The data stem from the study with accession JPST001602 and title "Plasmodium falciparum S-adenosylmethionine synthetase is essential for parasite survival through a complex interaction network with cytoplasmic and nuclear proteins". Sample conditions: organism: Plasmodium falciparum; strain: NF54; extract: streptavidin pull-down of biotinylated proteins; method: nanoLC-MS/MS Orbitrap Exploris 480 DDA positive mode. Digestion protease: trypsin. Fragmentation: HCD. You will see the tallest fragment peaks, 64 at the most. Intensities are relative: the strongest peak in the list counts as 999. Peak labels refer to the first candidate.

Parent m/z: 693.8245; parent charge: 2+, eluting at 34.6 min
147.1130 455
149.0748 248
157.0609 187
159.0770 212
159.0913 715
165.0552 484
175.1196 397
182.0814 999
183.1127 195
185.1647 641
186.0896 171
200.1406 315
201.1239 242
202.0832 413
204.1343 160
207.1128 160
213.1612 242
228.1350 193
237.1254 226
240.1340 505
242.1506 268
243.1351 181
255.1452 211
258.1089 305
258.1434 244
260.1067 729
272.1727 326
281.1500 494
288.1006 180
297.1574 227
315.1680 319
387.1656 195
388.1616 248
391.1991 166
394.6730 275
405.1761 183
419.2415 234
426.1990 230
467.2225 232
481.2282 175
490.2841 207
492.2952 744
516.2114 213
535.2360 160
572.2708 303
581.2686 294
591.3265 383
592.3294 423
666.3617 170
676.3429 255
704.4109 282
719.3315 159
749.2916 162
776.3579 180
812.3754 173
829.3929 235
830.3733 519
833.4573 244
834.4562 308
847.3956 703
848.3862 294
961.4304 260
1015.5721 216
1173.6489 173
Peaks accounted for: 182.0814 -> y1, 281.1500 -> y2, 202.0832 -> b2, 315.1680 -> b3, 572.2708 -> b5, 719.3315 -> b6, 776.3579 -> b7, 847.3956 -> b8, 391.1991 -> y3-H2O, 297.1574 -> b3-H2O, 426.1990 -> b4-NH3, 829.3929 -> b8-H2O, 830.3733 -> b8-NH3, 260.1067 -> int. GAM, 387.1656 -> int. QEF-H2O, 405.1761 -> int. QEF
Best match: NSLQEFGAMQVY
Reliability: very high
Mods: none; Explained intensity: 31%; Cleavages seen: 8 of 11; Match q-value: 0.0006; Specificity: one end was not made by the enzyme; Stretches of unproven order: N1-S2, Q4-E5, M9-Q10